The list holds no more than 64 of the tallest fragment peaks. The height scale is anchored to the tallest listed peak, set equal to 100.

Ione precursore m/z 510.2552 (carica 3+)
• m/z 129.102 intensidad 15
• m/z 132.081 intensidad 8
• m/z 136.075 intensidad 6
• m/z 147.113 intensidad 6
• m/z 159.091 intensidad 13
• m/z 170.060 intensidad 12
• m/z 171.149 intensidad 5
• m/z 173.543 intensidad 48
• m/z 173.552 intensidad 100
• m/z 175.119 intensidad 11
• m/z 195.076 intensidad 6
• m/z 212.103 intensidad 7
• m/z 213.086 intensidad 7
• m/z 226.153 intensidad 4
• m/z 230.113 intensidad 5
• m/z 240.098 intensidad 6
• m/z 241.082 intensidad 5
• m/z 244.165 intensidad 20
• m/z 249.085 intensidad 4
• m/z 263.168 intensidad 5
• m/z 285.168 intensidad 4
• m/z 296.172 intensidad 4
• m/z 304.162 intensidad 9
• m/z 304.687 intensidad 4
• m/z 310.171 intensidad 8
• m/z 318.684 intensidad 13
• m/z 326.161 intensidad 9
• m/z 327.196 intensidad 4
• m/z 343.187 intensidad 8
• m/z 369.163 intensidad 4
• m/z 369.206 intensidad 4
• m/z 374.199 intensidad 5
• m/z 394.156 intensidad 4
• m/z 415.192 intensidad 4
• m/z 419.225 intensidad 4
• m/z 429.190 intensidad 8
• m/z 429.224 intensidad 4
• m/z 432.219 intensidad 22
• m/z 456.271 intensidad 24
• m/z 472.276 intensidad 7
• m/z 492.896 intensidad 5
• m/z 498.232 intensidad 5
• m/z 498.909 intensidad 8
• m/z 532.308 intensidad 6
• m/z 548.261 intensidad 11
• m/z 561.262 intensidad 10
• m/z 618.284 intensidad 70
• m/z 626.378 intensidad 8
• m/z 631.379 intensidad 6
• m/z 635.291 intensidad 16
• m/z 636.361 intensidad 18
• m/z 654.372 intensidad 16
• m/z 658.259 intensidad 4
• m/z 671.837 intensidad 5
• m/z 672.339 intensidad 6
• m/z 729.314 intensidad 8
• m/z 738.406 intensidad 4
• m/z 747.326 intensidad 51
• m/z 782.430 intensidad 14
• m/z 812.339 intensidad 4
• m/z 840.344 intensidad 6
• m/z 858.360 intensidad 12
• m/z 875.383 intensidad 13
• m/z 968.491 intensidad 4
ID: WRLPTQEGEQER
Confidence in the match: secure, 99%
Other candidates: none in contention
Elemental formula: C65H101N21O22
Share of listed intensity explained: 49%
Cleavages seen: 10 of 11
From protein: Solute carrier family 35 member F6 (Slc35f6, Q8VE96)
Order taken from the database: P4-T5
Matched peaks:
159.09  imm(W)
175.12  y1
212.10  internal TQ-H2O
230.11  internal TQ
304.16  y2
318.68  b5-H2O^2
326.16  b2-NH3
343.19  b2
415.19  y3-NH3
429.19  y7-H2O^2
432.22  y3
456.27  b3
561.26  y4
618.28  y5
626.38  a5
636.36  b5-H2O
654.37  b5
671.84  y11^2
672.34  y11^2 M+1
729.31  y6-H2O
747.33  y6
782.43  b6
858.36  y7-NH3
875.38  y7
968.49  b8

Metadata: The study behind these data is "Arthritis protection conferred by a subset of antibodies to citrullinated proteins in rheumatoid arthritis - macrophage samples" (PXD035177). Sample species: Mus musculus. The study tests whether monoclonal anti-citrullinated protein antibodies from rheumatoid arthritis patients are pathogenic or protective in mouse arthritis models. For this dataset, proteins from LPS-stimulated mouse macrophages were immunoprecipitated with biotinylated monoclonal antibodies (E4, the L2 antibody and the E4 mutant) to compare which proteins each antibody binds. The sample: material: macrophage protein extract; treatment: LPS stimulation overnight; dose: 500 ng/ml LPS; extract: immunoprecipitation with biotinylated monoclonal antibody. Proteins were subjected to digestion with trypsin. Instrument: Orbitrap Fusion Lumos; fragmentation: HCD.